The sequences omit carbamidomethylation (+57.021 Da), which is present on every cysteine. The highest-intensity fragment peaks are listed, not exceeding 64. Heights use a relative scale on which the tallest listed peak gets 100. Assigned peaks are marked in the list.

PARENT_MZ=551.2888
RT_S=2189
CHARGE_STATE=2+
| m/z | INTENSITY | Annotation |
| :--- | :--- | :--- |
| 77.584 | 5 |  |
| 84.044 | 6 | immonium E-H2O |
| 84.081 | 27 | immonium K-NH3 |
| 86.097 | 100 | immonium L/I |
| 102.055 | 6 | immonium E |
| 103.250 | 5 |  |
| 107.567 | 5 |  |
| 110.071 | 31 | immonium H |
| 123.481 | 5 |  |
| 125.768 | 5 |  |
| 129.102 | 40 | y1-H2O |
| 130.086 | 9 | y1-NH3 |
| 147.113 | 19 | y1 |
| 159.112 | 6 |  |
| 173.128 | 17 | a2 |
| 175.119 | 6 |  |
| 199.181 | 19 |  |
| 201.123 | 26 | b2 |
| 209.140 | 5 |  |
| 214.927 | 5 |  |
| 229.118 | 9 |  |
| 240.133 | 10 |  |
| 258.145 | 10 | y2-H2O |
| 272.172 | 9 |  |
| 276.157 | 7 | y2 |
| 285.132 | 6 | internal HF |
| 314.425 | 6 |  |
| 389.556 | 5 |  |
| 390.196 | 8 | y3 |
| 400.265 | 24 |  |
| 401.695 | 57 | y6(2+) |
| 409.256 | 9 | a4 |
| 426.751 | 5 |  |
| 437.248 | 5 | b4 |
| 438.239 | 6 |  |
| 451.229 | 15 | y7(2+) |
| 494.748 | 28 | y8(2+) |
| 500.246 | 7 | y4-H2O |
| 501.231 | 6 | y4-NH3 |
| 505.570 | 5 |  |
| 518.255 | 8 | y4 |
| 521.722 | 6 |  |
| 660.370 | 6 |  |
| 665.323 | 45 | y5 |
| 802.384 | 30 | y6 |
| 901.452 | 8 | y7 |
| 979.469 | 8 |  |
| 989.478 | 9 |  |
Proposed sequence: ISVHFQNEK
Est. probability: 99%
Also possible: none in contention
Chemical formula: C49H76N14O15
Monoisotopic mass: 1100.5615 Da
Precursor error: +1.4 ppm
Cleavages seen: 8 of 8
Protein match: Ribonuclease 3 (rnc, A0ABM5LW77)
Protein's organism: Bacillus atrophaeus
Residues the ladder does not order: none

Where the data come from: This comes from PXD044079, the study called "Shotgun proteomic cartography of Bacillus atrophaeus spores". Sample organism: Bacillus atrophaeus ATCC 9372. The sample: strain: ATCC 9372; material: spores; extract: SDS-PAGE single band, trypsin digest. The protein sample was treated with trypsin for digestion. Mass spectrometer: Q Exactive HF.